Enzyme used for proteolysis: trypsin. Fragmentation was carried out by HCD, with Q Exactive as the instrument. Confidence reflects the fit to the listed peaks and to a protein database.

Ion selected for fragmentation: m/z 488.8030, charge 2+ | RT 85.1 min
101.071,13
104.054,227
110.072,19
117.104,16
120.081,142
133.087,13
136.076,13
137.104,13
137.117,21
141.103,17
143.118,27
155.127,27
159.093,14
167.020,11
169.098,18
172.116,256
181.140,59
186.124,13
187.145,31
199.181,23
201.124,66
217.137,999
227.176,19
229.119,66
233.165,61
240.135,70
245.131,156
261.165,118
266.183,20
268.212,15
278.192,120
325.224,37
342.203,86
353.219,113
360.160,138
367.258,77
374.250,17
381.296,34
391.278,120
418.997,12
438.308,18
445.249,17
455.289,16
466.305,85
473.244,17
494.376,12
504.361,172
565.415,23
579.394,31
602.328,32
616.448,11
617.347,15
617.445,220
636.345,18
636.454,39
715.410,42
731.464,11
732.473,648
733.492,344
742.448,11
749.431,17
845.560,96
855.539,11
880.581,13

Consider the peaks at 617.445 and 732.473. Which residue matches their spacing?
The peaks are 115.028 apart, matching aspartate (D) with residue mass 115.027.

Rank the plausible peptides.
MIDLIIPR(+6)
Reliability: 99%
Alternatives: n/a

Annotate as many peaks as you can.
181.140 = y(1); 278.192 = y(2); 391.278 = y(3); 504.361 = y(4); 617.445 = y(5); 732.473 = y(6); 845.560 = y(7); 245.131 = b(2); 360.160 = b(3); 473.244 = b(4); 261.165 = y(2)-NH3; 374.250 = y(3)-NH3; 217.137 = a(2); 445.249 = a(4); 199.181 = internal LI-CO; 201.124 = internal ID-CO; 227.176 = internal LI; 229.119 = internal ID; 342.203 = internal IDL; 455.289 = internal IDLI; 104.054 = immonium M

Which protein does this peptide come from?
Delta-1-pyrroline-5-carboxylate synthase (ALDH18A1, P54886), residues 551 to 558.

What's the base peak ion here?
Peak m/z 217.137 -> a(2): the first 2 residues (MI), charge 1+, minus CO.